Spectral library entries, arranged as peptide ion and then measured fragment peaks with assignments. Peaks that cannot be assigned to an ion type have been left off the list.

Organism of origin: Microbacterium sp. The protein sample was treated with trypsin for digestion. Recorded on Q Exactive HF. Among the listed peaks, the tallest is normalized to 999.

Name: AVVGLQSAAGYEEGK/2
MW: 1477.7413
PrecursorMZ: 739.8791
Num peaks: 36
129.102 114 y1-H2O
130.086 16 y1-NH3
136.076 29 Imm-Y
143.118 765 a2
147.113 29 y1
157.098 50 int. VG
171.113 999 b2
186.124 20 y2-H2O
204.134 210 y2
221.091 16 int. GY
242.150 141 int. LQ
242.186 24 a3
256.166 48 int. VVG
270.181 233 b3
287.135 21 int. QSA
299.171 90 int. GLQ
299.208 89 a4
315.165 88 y3-H2O
327.203 327 b4
333.176 140 y3
398.240 69 int. VGLQ
412.291 123 a5
440.286 83 b5
444.210 57 y4-H2O
462.221 171 y4
625.284 86 y5
682.303 313 y6
753.340 360 y7
824.379 272 y8
893.400 50 y9-H2O
911.411 694 y9
1021.455 92 y10-H2O
1022.445 335 y10-NH3
1039.469 303 y10
1209.573 490 y12
1308.648 144 y13
Conf.: 0.99